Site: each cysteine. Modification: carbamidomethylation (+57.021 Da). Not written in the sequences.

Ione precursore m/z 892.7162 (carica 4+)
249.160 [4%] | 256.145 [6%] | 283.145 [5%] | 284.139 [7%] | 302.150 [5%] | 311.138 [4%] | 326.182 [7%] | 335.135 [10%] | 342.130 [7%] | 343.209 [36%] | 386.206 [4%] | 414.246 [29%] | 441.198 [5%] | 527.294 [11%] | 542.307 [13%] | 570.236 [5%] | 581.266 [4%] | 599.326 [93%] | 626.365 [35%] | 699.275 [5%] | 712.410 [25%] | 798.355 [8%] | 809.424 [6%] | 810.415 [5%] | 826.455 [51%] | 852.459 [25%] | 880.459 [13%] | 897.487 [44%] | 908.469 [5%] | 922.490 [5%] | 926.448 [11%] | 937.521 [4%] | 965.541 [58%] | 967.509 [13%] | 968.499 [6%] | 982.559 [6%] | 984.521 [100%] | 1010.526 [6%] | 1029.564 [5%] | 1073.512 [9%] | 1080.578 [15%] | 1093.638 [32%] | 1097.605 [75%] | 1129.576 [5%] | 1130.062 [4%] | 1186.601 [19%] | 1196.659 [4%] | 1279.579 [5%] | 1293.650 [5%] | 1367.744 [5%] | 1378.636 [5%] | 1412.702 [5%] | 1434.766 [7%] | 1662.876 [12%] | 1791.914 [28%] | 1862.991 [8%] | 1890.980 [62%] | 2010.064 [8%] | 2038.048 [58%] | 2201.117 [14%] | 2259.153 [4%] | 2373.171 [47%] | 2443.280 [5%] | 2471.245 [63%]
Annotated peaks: y(3) +PAR = 343.21 | y(4) +A = 414.25 | y(5) +Q = 542.31 | y(6) +G = 599.33 | y(7) +L = 712.41 | y(8) +N = 826.46 | y(9) +A = 897.49 | y(10) +S = 984.52 | y(11) +L = 1097.61 | y(14) +GNV = 1367.74 | b(5) = 527.29 | b(6) +V = 626.37 | b(8) +PE = 852.46 | b(9) +I = 965.54 | b(10) +K = 1093.64 | b(13) +PED = 1434.77 | b(15) +VE = 1662.88 | b(16) +E = 1791.91 | b(17) +V = 1890.98 | b(18) +F = 2038.05 | b(19) +Y = 2201.12 | b(20)^2 +G = 1129.58 | b(21)^2 +N = 1186.60 | b(22) +V = 2471.25 | y(3)-17 = 326.18 | y(8)-17 = 809.42 | y(9)-17 = 880.46 | y(11)-17 = 1080.58 | y(24)-17^2 = 1293.65 | b(18)-18^2 = 1010.53 | a(17) = 1862.99 | a(18) = 2010.06 | int(FY-28) = 283.15 | int(FY) = 311.14 | int(YGN) = 335.14 | int(PED) = 342.13 | int(LSAN) = 386.21 | int(PEDV) = 441.20
Candidates:
1. AAVERVPEIKPEDVEEVFYGNVLSANLGQAPAR (near certain)
Modified residues: none | Calculated monoisotopic mass: 3566.8369 Da | Explained intensity: 84% | Bonds covered: 22 of 32 | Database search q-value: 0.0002 | Source protein: acetyl-CoA C-acetyltransferase (BJF96_g4310, A0A2J8ECN1) | Position in protein: 39-71 | Observed mass: 3566.836 Da | Residues the ladder does not order: A1-R5, P7-E8, P11-D13, V14-E15, P31-R33

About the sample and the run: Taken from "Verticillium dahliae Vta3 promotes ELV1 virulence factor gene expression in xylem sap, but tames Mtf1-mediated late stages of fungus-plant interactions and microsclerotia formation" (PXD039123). The sample originates from Verticillium dahliae JR2. Mycelium grown 5 days in potato dextrose medium; protein extraction, GFP-Trap agarose pull-down, chloroform-methanol extraction, trypsin digest with RapiGest, StageTip cleanup; nanoLC-MS/MS on Q Exactive HF (HCD), MaxQuant/Perseus label-free analysis. Sample conditions: strain: JR2; material: mycelium; medium: potato dextrose medium; time: 5 days growth; extract: GFP-Trap pull-down eluate. The peptides result from digestion with trypsin. Note that the instrument was Q Exactive HF. Note that fragments of known charge are reported as if singly charged.